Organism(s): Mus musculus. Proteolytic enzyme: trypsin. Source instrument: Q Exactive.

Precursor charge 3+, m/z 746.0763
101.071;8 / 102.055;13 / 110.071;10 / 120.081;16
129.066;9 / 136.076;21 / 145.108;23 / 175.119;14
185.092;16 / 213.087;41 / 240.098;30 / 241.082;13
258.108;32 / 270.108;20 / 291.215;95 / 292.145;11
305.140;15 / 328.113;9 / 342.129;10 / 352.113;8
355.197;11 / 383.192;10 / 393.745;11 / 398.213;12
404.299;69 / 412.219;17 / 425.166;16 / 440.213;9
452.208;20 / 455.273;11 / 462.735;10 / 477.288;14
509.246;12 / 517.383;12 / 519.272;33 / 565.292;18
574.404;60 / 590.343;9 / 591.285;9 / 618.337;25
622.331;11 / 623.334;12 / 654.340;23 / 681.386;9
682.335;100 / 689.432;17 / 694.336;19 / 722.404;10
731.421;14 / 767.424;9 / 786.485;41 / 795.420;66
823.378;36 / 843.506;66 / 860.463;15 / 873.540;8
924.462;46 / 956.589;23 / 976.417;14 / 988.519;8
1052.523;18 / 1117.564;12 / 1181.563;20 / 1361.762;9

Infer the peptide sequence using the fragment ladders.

With a charge of 3+, the precursor at m/z 746.0763 amounts to 2235.207 Da as a neutral molecule.

y ions read from the C-terminal end; the starting point is water plus a proton (19.018):
y1 291.215: +272.197 = K(+144.10)
y2 404.299: +113.084 = L/I
y3 517.383: +113.084 = L/I
y4 574.404: +57.021 = G
y5 689.432: +115.028 = D
y6 786.485: +97.053 = P
y7 843.506: +57.021 = G
y8 956.589: +113.083 = L/I
Spacing between the final y ion and MH+: 1279.63 = residues left unassigned

b ions read from the N-terminal end; the starting point is a proton (1.007):
b1 292.145: +291.138 = M(+15.99) with the terminal +144.10
b3 519.272: +227.127 = a gap, perhaps A + R, or L/I + N, or Q + V
b4 682.335: +163.063 = Y
b5 795.420: +113.085 = L/I
b6 924.462: +129.042 = E
b7 1052.523: +128.061 = Q
b8 1181.563: +129.040 = E

b 1181.563 plus y 956.589 differs from the neutral mass plus two protons by 99.07 = V

Putting the steps together: (itraq4)-M(ox)<227.127>YLEQEVLGPDGLLK(itraq4). This is not a full sequence. Any L could be I.

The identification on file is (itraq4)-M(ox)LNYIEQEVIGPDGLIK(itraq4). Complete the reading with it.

227.127 Da is LN, whose residues add up to 227.127.
Whole peptide: calculated 2235.206 Da, measured 2235.207.

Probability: 99%
Marked peaks: 101.071 imm Q | 102.055 imm E | 136.076 imm Y | 145.108 tag ion | 185.092 internal-PD-CO | 213.087 internal-PD | 240.098 internal-EQ-H2O | 258.108 internal-EQ | 270.108 internal-GPD | 291.215 y1 | 292.145 b1 | 383.192 internal-IGPD | 393.745 y6++ | 404.299 y2 | 455.273 b3-CH4SO | 517.383 y3 | 519.272 b3 | 574.404 y4 | 618.337 b4-CH4SO | 654.340 a4 | 682.335 b4 | 689.432 y5 | 731.421 b5-CH4SO | 767.424 a5 | 786.485 y6 | 795.420 b5 | 843.506 y7 | 860.463 b6-CH4SO | 924.462 b6 | 956.589 y8 | 988.519 b7-CH4SO | 1052.523 b7 | 1117.564 b8-CH4SO | 1181.563 b8